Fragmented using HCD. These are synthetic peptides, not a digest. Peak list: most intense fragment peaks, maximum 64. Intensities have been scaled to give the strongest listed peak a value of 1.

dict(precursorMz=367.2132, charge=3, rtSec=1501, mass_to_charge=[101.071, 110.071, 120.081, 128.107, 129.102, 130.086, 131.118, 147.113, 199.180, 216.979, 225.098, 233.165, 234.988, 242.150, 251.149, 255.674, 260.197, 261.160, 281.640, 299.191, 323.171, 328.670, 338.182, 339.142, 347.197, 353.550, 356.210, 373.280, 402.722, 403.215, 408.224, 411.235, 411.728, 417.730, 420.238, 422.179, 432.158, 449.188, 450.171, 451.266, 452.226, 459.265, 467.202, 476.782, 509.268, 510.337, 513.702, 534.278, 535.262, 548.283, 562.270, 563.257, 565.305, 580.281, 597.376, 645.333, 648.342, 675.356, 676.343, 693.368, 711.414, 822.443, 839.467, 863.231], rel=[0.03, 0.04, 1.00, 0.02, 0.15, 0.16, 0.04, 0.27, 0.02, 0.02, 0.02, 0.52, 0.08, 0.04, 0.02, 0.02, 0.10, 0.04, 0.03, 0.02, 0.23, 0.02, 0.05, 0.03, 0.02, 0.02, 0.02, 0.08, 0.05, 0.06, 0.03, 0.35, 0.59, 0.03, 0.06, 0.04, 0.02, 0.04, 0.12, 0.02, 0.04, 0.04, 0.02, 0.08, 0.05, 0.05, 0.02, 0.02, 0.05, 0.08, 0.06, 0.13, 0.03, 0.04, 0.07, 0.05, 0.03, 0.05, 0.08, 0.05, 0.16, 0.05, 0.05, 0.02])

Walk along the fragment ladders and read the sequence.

Neutral precursor mass: 1098.618 Da, from m/z 367.2132 at charge 3+.

From a start of water plus a proton (19.018), the y ions read from the C-terminal end:
y1 147.113: +128.095 = K
y2 260.197: +113.084 = L/I
y3 373.280: +113.083 = L/I
y4 510.337: +137.057 = H
y5 597.376: +87.039 = S
y6 711.414: +114.038 = N
y7 839.467: +128.053 = Q
Remaining mass between the last y ion and MH+: 260.16 = tentatively F + L/I, order unknown

Result: <260.16>QNSHLLK, incomplete where a mass is shown. Any L could be I.

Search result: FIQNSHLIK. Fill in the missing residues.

- FI: calculated 260.152, observed 260.16
Calculated mass 1098.619 Da; observed 1098.618 Da.

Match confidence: 0.99
Peak assignments:
147.113 y1
260.197 y2
373.280 y3
510.337 y4
255.674 y4^2+
597.376 y5
299.191 y5^2+
711.414 y6
356.210 y6^2+
839.467 y7
420.238 y7^2+
476.782 y8^2+
261.160 b2
129.102 y1-H2O
130.086 y1-NH3
822.443 y7-NH3
411.235 y7-H2O^2+
411.728 y7-NH3^2+
233.165 a2
225.098 int. SH
242.150 int. IQ
251.149 int. HL
338.182 int. SHL
339.142 int. NSH
451.266 int. SHLI
452.226 int. NSHL
467.202 int. QNSH
101.071 imm(Q)
110.071 imm(H)
120.081 imm(F)